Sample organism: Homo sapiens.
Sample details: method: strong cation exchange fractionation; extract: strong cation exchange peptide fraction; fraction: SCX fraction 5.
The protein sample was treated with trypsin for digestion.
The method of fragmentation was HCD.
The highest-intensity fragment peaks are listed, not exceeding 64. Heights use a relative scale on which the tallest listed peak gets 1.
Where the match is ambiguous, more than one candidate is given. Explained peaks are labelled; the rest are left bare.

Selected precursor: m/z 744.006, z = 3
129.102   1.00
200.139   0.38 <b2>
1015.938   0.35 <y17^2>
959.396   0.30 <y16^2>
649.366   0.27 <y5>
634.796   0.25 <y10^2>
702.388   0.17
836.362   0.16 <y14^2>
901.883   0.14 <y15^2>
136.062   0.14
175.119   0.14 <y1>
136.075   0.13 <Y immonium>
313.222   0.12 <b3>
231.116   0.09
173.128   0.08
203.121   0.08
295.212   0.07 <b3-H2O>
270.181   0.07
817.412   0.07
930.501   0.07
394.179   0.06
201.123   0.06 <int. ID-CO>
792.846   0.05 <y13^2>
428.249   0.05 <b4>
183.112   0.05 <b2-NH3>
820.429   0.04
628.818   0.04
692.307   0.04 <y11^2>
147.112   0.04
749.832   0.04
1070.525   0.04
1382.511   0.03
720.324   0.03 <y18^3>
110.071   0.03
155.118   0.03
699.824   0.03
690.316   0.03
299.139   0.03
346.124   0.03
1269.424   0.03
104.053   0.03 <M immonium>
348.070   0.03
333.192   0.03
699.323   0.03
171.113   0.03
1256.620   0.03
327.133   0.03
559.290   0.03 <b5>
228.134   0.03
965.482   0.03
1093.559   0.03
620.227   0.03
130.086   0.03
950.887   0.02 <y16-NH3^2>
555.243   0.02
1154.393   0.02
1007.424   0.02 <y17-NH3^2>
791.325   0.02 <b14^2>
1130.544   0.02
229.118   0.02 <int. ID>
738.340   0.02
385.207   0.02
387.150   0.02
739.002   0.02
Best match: AKIDMSSNN[Deamidated]GC[Carbamidomethyl]MRDPTLYR (0.98)
Modified residues: deamidation on N9 and carbamidomethylation on C11 | Formula: C90H148N28O32S3 | Share of listed intensity explained: 50% | Protein match: Bifunctional glutamate/proline--tRNA ligase (EPRS1, P07814) | Protein positions: 340-358
Probable second peptide in the scan: MVYYLDPSSQKR, charge 2, m/z 743.87; its peaks: b2 231.12, b3 394.18, y6 702.39, y7 817.41, y8 930.50, y9 1093.56, y10 1256.62